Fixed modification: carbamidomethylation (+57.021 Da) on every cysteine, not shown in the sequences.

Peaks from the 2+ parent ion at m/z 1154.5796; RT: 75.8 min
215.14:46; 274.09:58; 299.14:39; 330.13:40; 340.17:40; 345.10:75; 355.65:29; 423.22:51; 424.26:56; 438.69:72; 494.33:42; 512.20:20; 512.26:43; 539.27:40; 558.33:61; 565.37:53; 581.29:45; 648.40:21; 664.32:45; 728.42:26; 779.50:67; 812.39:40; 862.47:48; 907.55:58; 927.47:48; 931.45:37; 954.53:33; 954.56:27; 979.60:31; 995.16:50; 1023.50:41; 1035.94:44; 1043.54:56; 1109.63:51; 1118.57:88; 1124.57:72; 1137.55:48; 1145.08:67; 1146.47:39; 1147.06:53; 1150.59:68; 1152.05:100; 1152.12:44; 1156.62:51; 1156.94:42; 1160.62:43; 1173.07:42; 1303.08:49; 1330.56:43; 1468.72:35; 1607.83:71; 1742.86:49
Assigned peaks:
  423.22 y3
  581.29 y5
  1330.56 y11
  494.33 b5
  565.37 b6
  779.50 b8
  907.55 b9
  1109.63 b11
  648.40 b7-H2O
Candidates:
#1 APLIVATLQAMCTLDEASFEK | 0.90
PTMs: only the fixed ones
Precursor mass error: -1.9 ppm
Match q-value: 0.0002
Order not fixed by the main ion series: A1-V5, T7-L8, C12-E16, A17-S18, F19-K21

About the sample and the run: This one is from Arabidopsis thaliana. Proteolytic enzyme: trypsin. Spectrometer: maXis.